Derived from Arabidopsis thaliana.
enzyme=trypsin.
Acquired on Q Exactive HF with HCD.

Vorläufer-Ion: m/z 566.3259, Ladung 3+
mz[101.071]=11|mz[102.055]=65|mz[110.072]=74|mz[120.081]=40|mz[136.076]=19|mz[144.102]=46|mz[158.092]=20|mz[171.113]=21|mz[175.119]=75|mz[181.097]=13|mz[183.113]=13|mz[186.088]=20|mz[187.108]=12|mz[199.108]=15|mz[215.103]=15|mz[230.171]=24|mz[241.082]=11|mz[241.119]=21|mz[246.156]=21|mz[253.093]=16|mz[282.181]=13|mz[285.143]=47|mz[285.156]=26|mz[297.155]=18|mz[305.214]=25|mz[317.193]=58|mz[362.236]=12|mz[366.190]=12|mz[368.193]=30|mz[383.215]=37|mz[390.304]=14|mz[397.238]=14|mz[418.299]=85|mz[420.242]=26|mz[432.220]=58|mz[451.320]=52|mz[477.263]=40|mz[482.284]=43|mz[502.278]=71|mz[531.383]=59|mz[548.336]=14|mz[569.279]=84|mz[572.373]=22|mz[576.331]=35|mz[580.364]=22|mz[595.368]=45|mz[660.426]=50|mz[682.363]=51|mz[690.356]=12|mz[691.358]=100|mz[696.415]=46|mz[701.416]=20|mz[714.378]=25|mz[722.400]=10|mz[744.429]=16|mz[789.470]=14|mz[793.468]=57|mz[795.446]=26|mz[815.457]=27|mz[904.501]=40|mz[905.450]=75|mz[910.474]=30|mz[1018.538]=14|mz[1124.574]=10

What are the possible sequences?
[+304.2071]-LLEEDPTLVHAR
Confidence: firm

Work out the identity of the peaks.
E immonium 102.055 | H immonium 110.072 | y1-NH3 158.092 | y1 175.119 | y2 246.156 | intact tag 305.214 | y3-NH3 366.190 | y3 383.215 | a1 390.304 | y7++ 397.238 | b1 418.299 | y4 482.284 | b2 531.383 | y5 595.368 | b3 660.426 | y6 696.415 | b4 789.470 | y7 793.468 | b5 904.501